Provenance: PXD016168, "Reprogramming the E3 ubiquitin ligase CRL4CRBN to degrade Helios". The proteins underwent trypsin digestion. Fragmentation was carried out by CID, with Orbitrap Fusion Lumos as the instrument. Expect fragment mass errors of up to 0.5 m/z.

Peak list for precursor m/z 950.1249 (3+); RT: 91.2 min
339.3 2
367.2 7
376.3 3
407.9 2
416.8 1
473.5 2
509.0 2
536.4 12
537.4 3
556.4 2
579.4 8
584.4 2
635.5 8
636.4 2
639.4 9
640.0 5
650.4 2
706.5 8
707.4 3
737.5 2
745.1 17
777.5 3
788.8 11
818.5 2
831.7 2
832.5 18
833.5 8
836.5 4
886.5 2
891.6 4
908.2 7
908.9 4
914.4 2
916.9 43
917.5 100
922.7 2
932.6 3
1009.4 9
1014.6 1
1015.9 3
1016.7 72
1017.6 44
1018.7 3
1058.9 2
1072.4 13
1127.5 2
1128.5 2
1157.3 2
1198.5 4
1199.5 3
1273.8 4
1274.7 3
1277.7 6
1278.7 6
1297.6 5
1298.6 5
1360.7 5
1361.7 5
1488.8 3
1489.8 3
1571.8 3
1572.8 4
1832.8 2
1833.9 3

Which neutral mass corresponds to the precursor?
Subtract 1.00728 from the m/z and multiply the result by 3: 2847.353 Da.

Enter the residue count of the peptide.
21 amino acid residues.

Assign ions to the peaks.
376.3 → y1
536.4 → y2
635.5 → y3
706.5 → y4
777.5 → y5
891.6 → y6
1277.7 → y9
639.4 → y9(2+)
1488.8 → y11
745.1 → y11(2+)
788.8 → y12(2+)
1832.8 → y14
916.9 → y14(2+)
1009.4 → y16(2+)
832.5 → b5
1016.7 → b7
1273.8 → b9
1360.7 → b10
1571.8 → b12
1072.4 → b17(2+)
1157.3 → b19(2+)
537.4 → y2 isotope
636.4 → y3 isotope
707.4 → y4 isotope
833.5 → b5 isotope
1017.6 → b7 isotope
1274.7 → b9 isotope
1278.7 → y9 isotope
1361.7 → b10 isotope
1489.8 → y11 isotope

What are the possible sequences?
(tmt)-NC(cam)QTVLAPC(cam)SPNPC(cam)ENAAVC(cam)K(tmt), 0.99

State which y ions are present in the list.
y1, y2, y3, y4, y5, y6, y9, y11, y12, y14 and y16.